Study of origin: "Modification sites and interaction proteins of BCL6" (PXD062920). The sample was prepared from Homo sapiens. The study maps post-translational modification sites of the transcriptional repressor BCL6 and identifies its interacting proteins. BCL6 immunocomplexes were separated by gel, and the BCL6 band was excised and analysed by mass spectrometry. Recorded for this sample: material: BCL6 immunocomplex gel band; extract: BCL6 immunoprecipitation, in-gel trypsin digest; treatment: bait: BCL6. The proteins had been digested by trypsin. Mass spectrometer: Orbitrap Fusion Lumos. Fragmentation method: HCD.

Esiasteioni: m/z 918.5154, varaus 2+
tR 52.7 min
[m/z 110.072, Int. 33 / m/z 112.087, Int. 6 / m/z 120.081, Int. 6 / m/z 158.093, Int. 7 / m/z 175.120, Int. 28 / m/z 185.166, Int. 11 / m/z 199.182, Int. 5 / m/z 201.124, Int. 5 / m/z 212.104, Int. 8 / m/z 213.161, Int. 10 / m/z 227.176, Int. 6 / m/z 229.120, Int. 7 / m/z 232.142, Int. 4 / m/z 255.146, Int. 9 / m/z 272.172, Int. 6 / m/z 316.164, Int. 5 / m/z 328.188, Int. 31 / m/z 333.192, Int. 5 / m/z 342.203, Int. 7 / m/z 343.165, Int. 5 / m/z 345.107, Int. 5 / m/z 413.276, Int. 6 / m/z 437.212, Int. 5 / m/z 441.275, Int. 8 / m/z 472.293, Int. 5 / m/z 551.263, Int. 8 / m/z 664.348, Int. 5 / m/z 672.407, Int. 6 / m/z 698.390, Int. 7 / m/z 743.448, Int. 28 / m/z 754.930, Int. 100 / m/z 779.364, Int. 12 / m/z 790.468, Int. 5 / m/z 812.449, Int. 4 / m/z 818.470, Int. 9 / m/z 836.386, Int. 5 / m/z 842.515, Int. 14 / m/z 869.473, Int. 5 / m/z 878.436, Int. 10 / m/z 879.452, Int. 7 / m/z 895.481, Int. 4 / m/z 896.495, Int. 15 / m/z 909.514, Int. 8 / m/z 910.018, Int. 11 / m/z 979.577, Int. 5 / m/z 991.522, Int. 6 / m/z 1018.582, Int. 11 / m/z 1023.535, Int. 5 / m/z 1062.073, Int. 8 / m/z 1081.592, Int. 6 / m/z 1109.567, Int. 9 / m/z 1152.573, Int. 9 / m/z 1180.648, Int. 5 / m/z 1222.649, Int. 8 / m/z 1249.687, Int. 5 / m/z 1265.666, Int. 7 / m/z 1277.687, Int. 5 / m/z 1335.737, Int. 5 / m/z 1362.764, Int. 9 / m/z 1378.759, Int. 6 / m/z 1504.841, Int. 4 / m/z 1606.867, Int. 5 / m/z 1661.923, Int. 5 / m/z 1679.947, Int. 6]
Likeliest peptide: VLDILLEQYPALITGR, carrying a sodium ion in place of a proton (+21.982 Da) at an undetermined site [high, 90%]
Source protein: Testis-expressed protein 10 (TEX10, Q9NXF1); Position in protein: 163-178; Species: Homo sapiens; Measured neutral mass: 1835.016 Da
Labelled peaks: 112.09 immonium R-NH3, 158.09 y1-NH3, 175.12 y1, 185.17 a2, 199.18 int IL-CO, 201.12 int LD-CO, 213.16 b2, 227.18 int IL, 229.12 int LD, 232.14 y2, 316.16 y3-NH3, 328.19 b3, 333.19 y3, 342.20 int LDI, 413.28 a4, 441.28 b4, 698.39 y12(2+), 754.93 y13(2+), 812.45 y14(2+), 818.47 b7, 909.51 precursor-H2O(2+), 910.02 precursor-NH3(2+), 1018.58 y9, 1152.57 y10-NH3, 1249.69 a11, 1265.67 y11-NH3, 1277.69 b11, 1378.76 y12-NH3, 1606.87 y14-NH3, 1661.92 b15